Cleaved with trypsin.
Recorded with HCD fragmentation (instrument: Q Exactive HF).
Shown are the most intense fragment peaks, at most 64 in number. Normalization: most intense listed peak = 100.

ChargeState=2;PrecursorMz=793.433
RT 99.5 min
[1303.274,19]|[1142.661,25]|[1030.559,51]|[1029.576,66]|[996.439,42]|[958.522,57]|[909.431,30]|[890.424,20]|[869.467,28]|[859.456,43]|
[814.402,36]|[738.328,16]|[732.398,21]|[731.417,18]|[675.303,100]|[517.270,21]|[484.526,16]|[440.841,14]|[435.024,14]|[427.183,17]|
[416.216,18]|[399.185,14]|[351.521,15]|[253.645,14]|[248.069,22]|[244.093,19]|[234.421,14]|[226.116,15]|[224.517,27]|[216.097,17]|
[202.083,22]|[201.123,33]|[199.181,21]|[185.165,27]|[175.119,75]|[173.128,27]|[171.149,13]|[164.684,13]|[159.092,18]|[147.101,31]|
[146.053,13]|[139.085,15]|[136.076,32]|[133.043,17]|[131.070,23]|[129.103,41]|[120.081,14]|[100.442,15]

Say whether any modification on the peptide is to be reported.
None.

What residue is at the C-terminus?
R, arginine.

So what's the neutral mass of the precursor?
Subtract 1.00728 from the m/z and multiply the result by 2: 1584.851 Da.

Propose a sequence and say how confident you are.
LSNELAVQTLNVER
Match probability: 0.99

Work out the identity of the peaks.
173.13: a(2); 175.12: y(1); 201.12: b(2); 427.18: b(4)-NH3; 517.27: y(4); 731.42: y(6); 859.46: y(7); 958.52: y(8); 1029.58: y(9); 1142.66: y(10)

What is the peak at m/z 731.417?
mz=731.417; ion=y(6); description=the last 6 residues (TLNVER), charge 1+

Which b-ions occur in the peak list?
b2.

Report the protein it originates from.
Ion transport domain-containing protein (CHLRE_16g655950v5, A0A2K3CT75), residues 681 to 694.

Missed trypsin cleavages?
Zero missed sites.